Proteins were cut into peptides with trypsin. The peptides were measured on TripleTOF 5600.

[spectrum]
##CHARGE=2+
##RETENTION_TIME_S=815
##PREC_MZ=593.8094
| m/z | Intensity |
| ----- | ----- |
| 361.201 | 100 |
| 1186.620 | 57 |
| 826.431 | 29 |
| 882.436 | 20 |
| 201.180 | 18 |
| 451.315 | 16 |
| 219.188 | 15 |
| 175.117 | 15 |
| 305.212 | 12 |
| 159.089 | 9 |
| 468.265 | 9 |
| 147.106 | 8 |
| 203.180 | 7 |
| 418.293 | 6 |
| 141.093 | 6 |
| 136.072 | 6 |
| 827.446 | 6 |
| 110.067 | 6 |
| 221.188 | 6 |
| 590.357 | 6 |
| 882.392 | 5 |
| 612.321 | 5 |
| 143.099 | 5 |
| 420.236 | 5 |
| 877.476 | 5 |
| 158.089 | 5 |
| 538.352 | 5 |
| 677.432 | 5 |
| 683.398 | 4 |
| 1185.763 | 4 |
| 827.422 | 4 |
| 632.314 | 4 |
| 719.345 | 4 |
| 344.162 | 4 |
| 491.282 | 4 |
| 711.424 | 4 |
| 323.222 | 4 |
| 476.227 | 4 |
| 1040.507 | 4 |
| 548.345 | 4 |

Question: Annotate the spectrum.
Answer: 175.117 y1; 361.201 y2; 476.227 y3; 632.314 y5; 719.345 y6; 612.321 b3; 826.431 b5; 1186.620 precursor; 305.212 whole tag

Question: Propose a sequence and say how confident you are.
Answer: (itraq8)-YSGVDWR
Certainty: 99%

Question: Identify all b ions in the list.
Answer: b3 and b5.

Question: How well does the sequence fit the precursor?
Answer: With a calculated m/z of 593.8115, the error comes to -3.6 ppm.

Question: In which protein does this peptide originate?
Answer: Eukaryotic translation initiation factor 3 subunit D (Ahy_A10g051089, A0A444WYH7), residues 401 to 407 (shared; other genes: 1).

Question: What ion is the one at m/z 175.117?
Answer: For m/z 175.117, the assignment is y1: the last residue (R), charge 1+.